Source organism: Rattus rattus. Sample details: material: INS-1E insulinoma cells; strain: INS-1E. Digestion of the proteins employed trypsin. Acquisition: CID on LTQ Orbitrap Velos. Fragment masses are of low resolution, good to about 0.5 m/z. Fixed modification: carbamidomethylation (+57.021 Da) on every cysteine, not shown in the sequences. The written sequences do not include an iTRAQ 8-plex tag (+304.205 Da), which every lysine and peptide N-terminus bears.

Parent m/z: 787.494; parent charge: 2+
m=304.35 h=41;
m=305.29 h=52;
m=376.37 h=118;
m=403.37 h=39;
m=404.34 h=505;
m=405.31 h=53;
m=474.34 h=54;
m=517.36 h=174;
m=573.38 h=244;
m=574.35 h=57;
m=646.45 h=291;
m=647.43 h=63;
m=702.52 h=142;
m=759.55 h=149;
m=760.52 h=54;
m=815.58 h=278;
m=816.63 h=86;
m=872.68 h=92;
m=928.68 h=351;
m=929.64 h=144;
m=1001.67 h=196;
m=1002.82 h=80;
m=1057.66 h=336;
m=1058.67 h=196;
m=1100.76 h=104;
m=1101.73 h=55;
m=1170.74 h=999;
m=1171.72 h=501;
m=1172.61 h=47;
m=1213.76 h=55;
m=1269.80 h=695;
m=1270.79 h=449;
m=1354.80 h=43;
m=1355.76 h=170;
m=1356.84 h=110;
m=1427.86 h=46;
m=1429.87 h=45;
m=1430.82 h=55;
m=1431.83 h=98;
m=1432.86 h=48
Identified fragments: {"474.34": "y4", "573.38": "y5 +V", "702.52": "y6 +E", "815.58": "y7 +L", "928.68": "y8 +I", "1057.66": "y9 +E", "1170.74": "y10 +L", "404.34": "b1 +V", "517.36": "b2 +L", "646.45": "b3 +E", "759.55": "b4 +I", "872.68": "b5 +L", "1001.67": "b6 +E", "1100.76": "b7 +V", "1213.76": "b8 +L", "376.37": "a1", "405.31": "b1 isotope", "574.35": "y5 isotope", "647.43": "b3 isotope", "760.52": "b4 isotope", "816.63": "y7 isotope", "929.64": "y8 isotope", "1002.82": "b6 isotope", "1058.67": "y9 isotope", "1101.73": "b7 isotope", "1171.72": "y10 isotope"}
Assignment: VLEILEVLVSR, confident
PTMs: only the fixed ones
Molecular formula: C65[13C]7H128N17[15N]O20
Explained intensity: 74%
Bonds covered: 8 of 10
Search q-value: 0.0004
Neutral mass: 1572.973 Da